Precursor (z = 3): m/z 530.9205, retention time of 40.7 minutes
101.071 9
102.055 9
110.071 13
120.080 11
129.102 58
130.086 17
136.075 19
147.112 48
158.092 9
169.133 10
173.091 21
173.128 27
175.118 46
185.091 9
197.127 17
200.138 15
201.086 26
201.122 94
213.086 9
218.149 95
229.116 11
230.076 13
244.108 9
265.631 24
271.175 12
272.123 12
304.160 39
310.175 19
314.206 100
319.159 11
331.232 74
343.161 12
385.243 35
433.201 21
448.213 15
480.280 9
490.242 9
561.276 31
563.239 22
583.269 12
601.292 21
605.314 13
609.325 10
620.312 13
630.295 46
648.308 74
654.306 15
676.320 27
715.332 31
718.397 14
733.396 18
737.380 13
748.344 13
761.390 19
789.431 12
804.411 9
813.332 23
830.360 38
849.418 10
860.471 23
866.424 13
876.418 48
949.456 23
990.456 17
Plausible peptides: {"ARDFASIDNAPEER": "almost certain"}
PTMs: none
Molecular formula: C66H103N21O25
Matched intensity: 35%
Bonds covered: 10 of 13
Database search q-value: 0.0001
Precursor neutral mass: 1589.740 Da
Fragment assignments: 175.118: y1, 304.160: y2, 433.201: y3, 265.631: y4^2, 601.292: y5, 715.332: y6, 830.360: y7, 490.242: b4, 561.276: b5, 648.308: b6, 761.390: b7, 876.418: b8, 990.456: b9, 158.092: y1-NH3, 813.332: y7-NH3, 630.295: b6-H2O, 620.312: a6, 733.396: a7, 343.161: int IDN, 102.055: imm(E), 120.080: imm(F)

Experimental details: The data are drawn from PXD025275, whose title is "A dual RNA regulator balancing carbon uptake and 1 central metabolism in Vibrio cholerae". Sample from Vibrio cholerae O1 biovar El Tor str. N16961. Conditions of this sample: material: cell lysate immunoprecipitate; genotype: wild type with SPA-tagged vcdP over-expression plasmid; treatment: anti-FLAG pull-down; medium: LB; time: mid-log phase. The protease used was trypsin. Spectra were acquired by HCD fragmentation; the instrument was Q Exactive Plus.